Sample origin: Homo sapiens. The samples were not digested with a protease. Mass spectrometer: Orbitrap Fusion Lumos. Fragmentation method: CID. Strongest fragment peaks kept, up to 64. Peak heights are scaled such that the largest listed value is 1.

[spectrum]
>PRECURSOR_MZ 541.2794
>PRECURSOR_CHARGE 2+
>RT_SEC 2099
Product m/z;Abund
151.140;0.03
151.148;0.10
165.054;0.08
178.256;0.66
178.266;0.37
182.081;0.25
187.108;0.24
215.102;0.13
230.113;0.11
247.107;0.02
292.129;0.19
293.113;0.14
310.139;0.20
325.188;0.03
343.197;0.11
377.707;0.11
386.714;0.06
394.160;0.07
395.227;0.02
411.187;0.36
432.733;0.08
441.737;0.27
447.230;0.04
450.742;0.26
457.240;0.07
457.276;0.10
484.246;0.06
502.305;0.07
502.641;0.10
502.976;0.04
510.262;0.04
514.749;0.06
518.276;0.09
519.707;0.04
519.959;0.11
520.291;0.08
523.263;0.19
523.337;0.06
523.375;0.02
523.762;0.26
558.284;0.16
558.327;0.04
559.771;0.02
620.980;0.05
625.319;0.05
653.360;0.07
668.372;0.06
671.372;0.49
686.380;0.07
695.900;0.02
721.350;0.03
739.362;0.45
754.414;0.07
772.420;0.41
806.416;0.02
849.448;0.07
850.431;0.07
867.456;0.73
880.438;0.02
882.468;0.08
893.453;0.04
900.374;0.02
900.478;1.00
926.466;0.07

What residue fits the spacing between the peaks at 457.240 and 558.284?
Difference 101.044, in line with threonine (T) (residue mass 101.048).

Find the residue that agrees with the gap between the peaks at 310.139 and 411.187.
Delta = 101.048; match: threonine (T) (residue mass 101.048).

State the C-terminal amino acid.
Tyrosine, written Y.

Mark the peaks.
y1 +Y	182.081
y2 +Q	310.139
y3 +T	411.187
y5 +TL	625.319
y7 +GG	739.362
y8 +K	867.456
b2 +DV	215.102
b3 +K	343.197
b5 +GG	457.240
b6 +T	558.284
b7 +L	671.372
b8 +T	772.420
b8++	386.714
b9 +Q	900.478
b9++	450.742
y2-H2O	292.129
y2-NH3	293.113
y3-NH3	394.160
y7-H2O	721.350
y8-H2O	849.448
y8-NH3	850.431
b3-H2O	325.188
b7-H2O	653.360
b8-H2O	754.414
b8-H2O++	377.707
b9-H2O	882.468
b9-H2O++	441.737
a2	187.108
internal TQ	230.113

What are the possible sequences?
DVKGGTLTQY 99%

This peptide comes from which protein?
UTP--glucose-1-phosphate uridylyltransferase (UGP2, Q16851), residues 289 to 298.

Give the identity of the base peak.
That's b9 at m/z 900.478, in other words the first 9 residues (DVKGGTLTQ), charge 1+.

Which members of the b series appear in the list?
b2, b3, b5, b6, b7, b8 and b9.

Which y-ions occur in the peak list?
y1, y2, y3, y5, y7 and y8.